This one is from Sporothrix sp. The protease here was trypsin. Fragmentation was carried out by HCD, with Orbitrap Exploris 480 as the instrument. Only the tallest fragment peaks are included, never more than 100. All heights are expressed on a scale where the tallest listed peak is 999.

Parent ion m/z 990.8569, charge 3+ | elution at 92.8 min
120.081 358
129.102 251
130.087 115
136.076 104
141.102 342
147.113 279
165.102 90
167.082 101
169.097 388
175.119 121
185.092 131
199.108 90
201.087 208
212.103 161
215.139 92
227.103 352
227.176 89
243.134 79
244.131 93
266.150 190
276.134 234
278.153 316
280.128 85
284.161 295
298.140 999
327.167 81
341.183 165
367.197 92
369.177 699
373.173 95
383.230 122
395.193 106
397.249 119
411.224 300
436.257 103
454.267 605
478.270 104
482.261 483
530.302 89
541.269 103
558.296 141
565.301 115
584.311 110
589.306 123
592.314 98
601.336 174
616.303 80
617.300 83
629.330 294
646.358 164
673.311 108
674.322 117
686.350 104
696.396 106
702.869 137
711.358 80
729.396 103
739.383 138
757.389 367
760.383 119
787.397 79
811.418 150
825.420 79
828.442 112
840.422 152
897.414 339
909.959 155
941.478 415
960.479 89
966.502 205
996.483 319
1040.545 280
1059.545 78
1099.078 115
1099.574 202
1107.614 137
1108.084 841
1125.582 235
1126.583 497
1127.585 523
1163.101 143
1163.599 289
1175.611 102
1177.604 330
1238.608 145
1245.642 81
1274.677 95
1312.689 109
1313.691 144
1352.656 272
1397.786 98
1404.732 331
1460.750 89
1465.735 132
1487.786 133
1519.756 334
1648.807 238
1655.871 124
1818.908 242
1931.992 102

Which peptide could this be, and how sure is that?
APEALFQPSVLGLENGGIHVTTFNSIMK (confidence 0.99)

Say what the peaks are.
147.113	y1+
278.153	y2+
478.270	y4+
592.314	y5+
739.383	y6+
840.422	y7+
1177.604	y10+
589.306	y10++
1404.732	y13+
702.869	y13++
169.097	b2+
298.140	b3+
369.177	b4+
482.261	b5+
629.330	b6+
757.389	b7+
941.478	b9+
1040.545	b10+
129.102	y1-H2O+
130.087	y1-NH3+
1099.078	y21-NH3++
1163.101	y22-NH3++
280.128	b3-H2O+
1108.084	b22-NH3++
141.102	a2+
341.183	a4+
454.267	a5+
601.336	a6+
729.396	a7+
167.082	int(PS-H2O)
185.092	int(PS)
199.108	int(PE-CO)
201.087	int(EA)
215.139	int(LE-CO)
227.103	int(PE)
243.134	int(LE)
266.150	int(PSV-H2O)
276.134	int(FQ)
284.161	int(PSV)
411.224	int(PEAL)
558.296	int(PEALF)
686.350	int(PEALFQ)
120.081	imm F
1099.574	y21-NH3++ M+1
1163.599	y22-NH3++ M+1